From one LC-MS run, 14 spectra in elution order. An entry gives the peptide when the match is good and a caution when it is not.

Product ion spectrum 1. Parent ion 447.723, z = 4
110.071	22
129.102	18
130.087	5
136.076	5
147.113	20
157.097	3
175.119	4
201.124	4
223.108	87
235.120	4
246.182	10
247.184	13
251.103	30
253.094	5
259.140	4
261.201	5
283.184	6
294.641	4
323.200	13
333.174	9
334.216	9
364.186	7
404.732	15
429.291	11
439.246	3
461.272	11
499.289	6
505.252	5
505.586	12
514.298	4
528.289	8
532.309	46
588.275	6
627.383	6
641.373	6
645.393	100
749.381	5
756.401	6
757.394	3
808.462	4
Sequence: AEKNKDTYIHPDNSR (60%)
Matched peaks:
* 110.071 = immonium H
* 136.076 = immonium Y
* 175.119 = y1
* 294.641 = y5^2+
* 588.275 = y5
Probable second peptide in the scan: SYLAKGEK [z=2] - y1 147.113, b2 251.103, y3 333.174, b3 364.186, y4 461.272, y5 532.309, y6 645.393, b7 749.381

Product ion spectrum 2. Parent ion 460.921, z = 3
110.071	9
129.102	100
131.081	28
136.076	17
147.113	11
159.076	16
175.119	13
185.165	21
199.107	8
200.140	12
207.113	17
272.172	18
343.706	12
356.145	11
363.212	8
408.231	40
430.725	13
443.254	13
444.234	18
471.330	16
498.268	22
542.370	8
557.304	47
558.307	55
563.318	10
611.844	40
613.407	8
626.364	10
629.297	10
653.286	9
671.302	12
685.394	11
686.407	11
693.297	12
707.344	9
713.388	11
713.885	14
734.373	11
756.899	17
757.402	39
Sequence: TPQAADSPAAPVKK (90%)
Matched peaks:
* 129.102 = y1-H2O
* 147.113 = y1
* 199.107 = b2
* 471.330 = y4
* 542.370 = y5
* 613.407 = y6
* 653.286 = b7-H2O
* 671.302 = b7

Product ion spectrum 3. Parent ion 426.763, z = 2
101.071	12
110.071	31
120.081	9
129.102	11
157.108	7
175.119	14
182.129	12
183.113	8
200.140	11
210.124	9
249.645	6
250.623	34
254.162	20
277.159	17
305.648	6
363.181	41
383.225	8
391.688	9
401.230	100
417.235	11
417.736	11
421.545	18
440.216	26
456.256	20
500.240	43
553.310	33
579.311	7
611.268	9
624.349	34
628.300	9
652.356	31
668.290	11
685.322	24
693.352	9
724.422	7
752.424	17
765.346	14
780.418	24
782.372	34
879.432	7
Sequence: KVYTITK (60%)
Matched peaks:
* 129.102 = y1-H2O
* 724.422 = y6
Probable second peptide in the scan: RPFPPGQHGMR [z=3] - y1 175.119, b2 254.162, y3 363.181, b3 401.230, y4 500.240, y5 628.300, b6 652.356, y6 685.322, b7 780.418, y7 782.372

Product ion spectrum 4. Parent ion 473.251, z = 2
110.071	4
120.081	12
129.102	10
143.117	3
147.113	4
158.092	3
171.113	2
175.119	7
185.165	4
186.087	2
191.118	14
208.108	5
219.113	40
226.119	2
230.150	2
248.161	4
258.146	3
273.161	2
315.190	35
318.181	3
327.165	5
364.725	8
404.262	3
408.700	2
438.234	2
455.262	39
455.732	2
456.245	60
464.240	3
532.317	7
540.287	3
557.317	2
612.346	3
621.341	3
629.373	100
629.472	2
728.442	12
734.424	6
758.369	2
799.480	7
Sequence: GLSMPERR (90%)
Matched peaks:
* 143.117 = a2
* 158.092 = y1-NH3
* 171.113 = b2
* 175.119 = y1
* 230.150 = a3
* 258.146 = b3
* 464.240 = parent-H2O^2+
* 540.287 = y4-NH3
* 557.317 = y4
* 758.369 = y6-NH3

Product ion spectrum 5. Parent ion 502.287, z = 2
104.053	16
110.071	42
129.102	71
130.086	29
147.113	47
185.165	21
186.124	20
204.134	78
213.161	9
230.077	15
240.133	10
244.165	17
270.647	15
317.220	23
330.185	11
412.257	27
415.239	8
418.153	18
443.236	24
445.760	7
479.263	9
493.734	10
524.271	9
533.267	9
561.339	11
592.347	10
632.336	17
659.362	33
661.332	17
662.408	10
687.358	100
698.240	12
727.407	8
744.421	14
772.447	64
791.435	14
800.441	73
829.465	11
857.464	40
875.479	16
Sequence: ARNTPFLGK (99%)
Matched peaks:
* 129.102 = y1-H2O
* 130.086 = y1-NH3
* 147.113 = y1
* 186.124 = y2-H2O
* 204.134 = y2
* 270.647 = b5^2+
* 317.220 = y3
* 415.239 = a4
* 443.236 = b4
* 561.339 = y5
* 659.362 = a6
* 687.358 = b6
* 772.447 = a7
* 800.441 = b7
* 829.465 = a8
* 857.464 = b8

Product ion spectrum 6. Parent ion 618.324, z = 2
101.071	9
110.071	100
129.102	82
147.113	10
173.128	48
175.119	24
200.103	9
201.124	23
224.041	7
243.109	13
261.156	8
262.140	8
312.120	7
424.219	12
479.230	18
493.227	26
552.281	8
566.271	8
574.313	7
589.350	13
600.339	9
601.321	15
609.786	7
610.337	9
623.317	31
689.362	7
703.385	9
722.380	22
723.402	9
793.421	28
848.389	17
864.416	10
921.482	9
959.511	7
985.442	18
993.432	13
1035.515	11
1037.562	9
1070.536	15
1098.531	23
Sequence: SLNQAVAQYNK (99%)
Matched peaks:
* 101.071 = immonium Q
* 129.102 = y1-H2O
* 147.113 = y1
* 173.128 = a2
* 201.124 = b2
* 261.156 = y2
* 424.219 = y3
* 552.281 = y4
* 623.317 = y5
* 722.380 = y6
* 793.421 = y7
* 921.482 = y8
* 1035.515 = y9

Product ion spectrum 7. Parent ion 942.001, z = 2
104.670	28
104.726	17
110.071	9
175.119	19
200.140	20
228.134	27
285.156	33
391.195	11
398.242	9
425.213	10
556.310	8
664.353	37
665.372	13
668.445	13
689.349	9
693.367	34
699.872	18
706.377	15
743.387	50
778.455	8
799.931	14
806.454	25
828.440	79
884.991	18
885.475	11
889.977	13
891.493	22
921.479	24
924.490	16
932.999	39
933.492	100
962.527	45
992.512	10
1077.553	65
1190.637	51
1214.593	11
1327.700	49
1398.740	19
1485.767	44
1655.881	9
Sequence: NIGISAHIDAGKTTLSER (99%)
Matched peaks:
* 110.071 = immonium H
* 175.119 = y1
* 200.140 = a2
* 228.134 = b2
* 285.156 = b3
* 391.195 = y3
* 398.242 = b4
* 556.310 = b6
* 664.353 = y12^2+
* 665.372 = a7
* 689.349 = y6-NH3
* 693.367 = b7
* 699.872 = y13^2+
* 706.377 = y6
* 743.387 = y14^2+
* 778.455 = a8
* 799.931 = y15^2+
* 806.454 = b8
* 828.440 = y16^2+
* 884.991 = y17^2+
* 891.493 = y8
* 921.479 = b9
* 932.999 = parent-H2O^2+
* 933.492 = parent-NH3^2+
* 962.527 = y9
* 992.512 = b10
* 1077.553 = y10
* 1190.637 = y11
* 1327.700 = y12
* 1398.740 = y13
* 1485.767 = y14
* 1655.881 = y16

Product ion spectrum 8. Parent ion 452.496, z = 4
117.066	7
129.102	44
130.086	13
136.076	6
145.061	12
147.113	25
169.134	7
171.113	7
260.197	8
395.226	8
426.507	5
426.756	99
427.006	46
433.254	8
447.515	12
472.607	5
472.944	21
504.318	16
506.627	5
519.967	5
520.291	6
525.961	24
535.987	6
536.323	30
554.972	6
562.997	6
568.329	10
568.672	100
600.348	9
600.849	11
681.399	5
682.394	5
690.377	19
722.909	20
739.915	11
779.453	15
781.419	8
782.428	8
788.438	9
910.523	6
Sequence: SGSPVFDKLRNEAMKK (90%)
Matched peaks:
* 117.066 = a2
* 129.102 = y1-H2O
* 130.086 = y1-NH3
* 145.061 = b2
* 147.113 = y1
* 525.961 = y13^3+
* 554.972 = y14^3+
* 690.377 = y11^2+
* 739.915 = y12^2+
* 788.438 = y13^2+

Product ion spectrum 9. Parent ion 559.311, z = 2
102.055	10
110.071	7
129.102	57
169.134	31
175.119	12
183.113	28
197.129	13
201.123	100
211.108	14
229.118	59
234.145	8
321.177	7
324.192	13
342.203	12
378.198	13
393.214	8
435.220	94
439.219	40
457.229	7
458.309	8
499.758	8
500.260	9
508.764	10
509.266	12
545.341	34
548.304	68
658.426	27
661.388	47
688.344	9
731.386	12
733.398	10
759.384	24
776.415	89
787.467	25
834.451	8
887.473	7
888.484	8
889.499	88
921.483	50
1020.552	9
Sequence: EVLDLIGGSSK (99%)
Matched peaks:
* 102.055 = a1
* 129.102 = y1-H2O
* 201.123 = a2
* 211.108 = b2-H2O
* 229.118 = b2
* 234.145 = y2
* 321.177 = y3
* 324.192 = b3-H2O
* 342.203 = b3
* 378.198 = y4
* 435.220 = y5
* 439.219 = b4-H2O
* 457.229 = b4
* 548.304 = y6
* 661.388 = y7
* 759.384 = y8-NH3
* 776.415 = y8
* 889.499 = y9

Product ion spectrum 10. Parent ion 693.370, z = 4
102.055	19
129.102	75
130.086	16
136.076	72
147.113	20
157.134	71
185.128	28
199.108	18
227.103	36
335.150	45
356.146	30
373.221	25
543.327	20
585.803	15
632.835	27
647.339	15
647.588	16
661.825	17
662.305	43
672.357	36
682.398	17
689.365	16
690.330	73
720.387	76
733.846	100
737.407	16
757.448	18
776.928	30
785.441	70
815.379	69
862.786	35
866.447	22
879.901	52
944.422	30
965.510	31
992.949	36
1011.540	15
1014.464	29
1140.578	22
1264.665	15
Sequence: ALSSKLLQYQKDMPEENIKMLYK (60%)
Matched peaks:
* 102.055 = immonium E
* 129.102 = y1-H2O
* 130.086 = y1-NH3
* 136.076 = immonium Y
* 147.113 = y1
* 157.134 = a2
* 185.128 = b2
* 356.146 = internal PEE
* 632.835 = y10^2+
* 647.339 = y21^4+
* 647.588 = y21^4+ isotope
* 682.398 = y5
* 862.786 = y21^3+
* 1264.665 = y10
Probable second peptide in the scan: KVSVEELPEEYSGSMTLGRNLDGCR [z=4] - y3 335.150, b6 672.357, b7 785.441, b9 1011.540, b10 1140.578

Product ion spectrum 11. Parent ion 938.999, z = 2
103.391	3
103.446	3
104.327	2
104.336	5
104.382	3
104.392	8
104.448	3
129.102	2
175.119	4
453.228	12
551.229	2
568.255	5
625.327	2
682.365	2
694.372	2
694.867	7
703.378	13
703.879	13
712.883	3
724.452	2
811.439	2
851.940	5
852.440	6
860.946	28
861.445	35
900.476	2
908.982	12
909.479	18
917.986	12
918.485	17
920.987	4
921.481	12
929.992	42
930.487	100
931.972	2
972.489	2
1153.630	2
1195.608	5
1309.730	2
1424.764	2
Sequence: GISVDNIARLNRDFMR (90%)
Matched peaks:
* 175.119 = y1
* 453.228 = y3
* 551.229 = y4-NH3
* 568.255 = y4
* 694.372 = y11-H2O^2+
* 694.867 = y11-NH3^2+
* 703.378 = y11^2+
* 703.879 = b13-H2O^2+
* 712.883 = b13^2+
* 851.940 = b15^2+
* 852.440 = b15^2+ isotope
* 909.479 = b9-NH3
* 929.992 = parent-H2O^2+
* 930.487 = parent-NH3^2+
* 1153.630 = b11
* 1309.730 = b12
* 1424.764 = b13

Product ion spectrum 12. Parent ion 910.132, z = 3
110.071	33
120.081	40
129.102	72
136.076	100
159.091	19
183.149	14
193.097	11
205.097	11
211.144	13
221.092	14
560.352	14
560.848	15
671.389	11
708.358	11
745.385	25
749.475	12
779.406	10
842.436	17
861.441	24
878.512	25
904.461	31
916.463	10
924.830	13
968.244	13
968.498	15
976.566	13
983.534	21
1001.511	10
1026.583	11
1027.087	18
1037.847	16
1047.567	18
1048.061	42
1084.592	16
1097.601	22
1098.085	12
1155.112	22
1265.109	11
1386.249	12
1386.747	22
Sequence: FGSEDVEDTKLSADDLKELVSRFK (60%)
Matched peaks:
* 120.081 = immonium F
* 129.102 = y1-H2O
* 205.097 = b2
* 560.352 = y9^2+
* 749.475 = y6
* 878.512 = y7
* 904.461 = parent-NH3^3+
* 1047.567 = y18^2+
* 1048.061 = y18^2+ isotope

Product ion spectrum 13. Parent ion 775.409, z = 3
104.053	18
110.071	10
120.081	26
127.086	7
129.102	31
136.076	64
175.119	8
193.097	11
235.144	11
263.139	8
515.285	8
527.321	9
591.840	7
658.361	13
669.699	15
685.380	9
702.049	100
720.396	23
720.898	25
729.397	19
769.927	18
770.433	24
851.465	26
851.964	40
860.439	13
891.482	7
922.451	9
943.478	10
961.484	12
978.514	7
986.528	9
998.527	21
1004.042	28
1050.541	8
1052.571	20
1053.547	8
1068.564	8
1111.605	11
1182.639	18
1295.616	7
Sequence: GYPPQLYDLVKKEVMKMER (90%)
Matched peaks:
* 104.053 = immonium M
* 136.076 = immonium Y
* 175.119 = y1
* 193.097 = a2
* 669.699 = y16^3+
* 702.049 = y17^3+
* 891.482 = y14^2+
* 922.451 = y7
* 1004.042 = y16^2+
* 1050.541 = y8
* 1052.571 = y17^2+
Probable second peptide in the scan: KDLGLMAMTYGNVYVASVALGAKDEHTLK [z=4] - b5 527.321, b6 658.361, b7 729.397, b8 860.439, b9 961.484, y9 998.527, y10 1111.605, b12 1295.616

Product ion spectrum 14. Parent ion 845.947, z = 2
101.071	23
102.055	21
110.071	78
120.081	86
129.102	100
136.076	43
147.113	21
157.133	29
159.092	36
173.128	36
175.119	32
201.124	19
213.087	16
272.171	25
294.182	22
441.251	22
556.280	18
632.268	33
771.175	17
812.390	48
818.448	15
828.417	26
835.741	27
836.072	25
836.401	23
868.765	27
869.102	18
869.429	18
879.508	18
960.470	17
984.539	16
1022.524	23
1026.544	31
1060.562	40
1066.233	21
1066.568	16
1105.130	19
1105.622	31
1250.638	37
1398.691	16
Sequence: SDRDLPQPILDFFK (90%)
Matched peaks:
* 101.071 = immonium Q
* 120.081 = immonium F
* 129.102 = y1-H2O
* 147.113 = y1
* 294.182 = y2
* 441.251 = y3
* 556.280 = y4
* 812.390 = b7
* 879.508 = y7
* 1022.524 = b9
* 1250.638 = b11

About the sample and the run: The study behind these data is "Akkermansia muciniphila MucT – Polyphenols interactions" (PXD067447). Sample: Akkermansia muciniphila ATCC BAA-835. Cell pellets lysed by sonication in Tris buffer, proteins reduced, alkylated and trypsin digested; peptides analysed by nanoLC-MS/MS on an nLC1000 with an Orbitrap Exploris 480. Sample details: strain: MucT (ATCC BAA-835); material: cells; medium: basal medium; treatment: vehicle control; time: 12 h. Proteins were digested with trypsin. The instrument in this experiment was Orbitrap Exploris 480; ions were fragmented by HCD.